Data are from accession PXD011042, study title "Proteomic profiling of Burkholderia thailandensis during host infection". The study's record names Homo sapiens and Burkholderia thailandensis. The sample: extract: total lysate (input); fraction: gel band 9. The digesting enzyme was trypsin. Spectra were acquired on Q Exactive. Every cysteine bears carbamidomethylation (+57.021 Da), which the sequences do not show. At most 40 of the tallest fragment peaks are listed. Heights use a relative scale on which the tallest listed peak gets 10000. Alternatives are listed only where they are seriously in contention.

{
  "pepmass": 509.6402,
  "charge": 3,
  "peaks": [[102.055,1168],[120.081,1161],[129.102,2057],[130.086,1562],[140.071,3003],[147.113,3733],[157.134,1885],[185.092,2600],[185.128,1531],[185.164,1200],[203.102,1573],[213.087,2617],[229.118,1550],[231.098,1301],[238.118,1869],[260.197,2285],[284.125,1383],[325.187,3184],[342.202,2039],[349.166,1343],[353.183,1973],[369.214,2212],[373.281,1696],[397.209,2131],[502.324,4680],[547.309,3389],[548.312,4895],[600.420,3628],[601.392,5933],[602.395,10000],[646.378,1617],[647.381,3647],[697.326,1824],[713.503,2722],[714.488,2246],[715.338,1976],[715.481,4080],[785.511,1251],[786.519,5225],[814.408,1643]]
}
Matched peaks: y1-H2O+ (129.102), y1-NH3+ (130.086), y1+ (147.113), b6-H2O++ (349.166), b10-H2O++ (547.309), y5+ (600.420), b6-H2O+ (697.326), y6+ (713.503), b6+ (715.338), b7+ (814.408)
Best hit: RDDLQSVIALLRK
Probability correct: 90%
Modifications: none; Formula: C66H119N21O20; Theoretical neutral mass: 1525.8940 Da; Precursor mass error: +3.1 ppm; Explained intensity: 23%; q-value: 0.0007; From protein: Nucleotide-binding protein BTH_I0730 (BTH_I0730, Q2T0L3); Taxon: Burkholderia thailandensis; Neutral mass: 1525.899 Da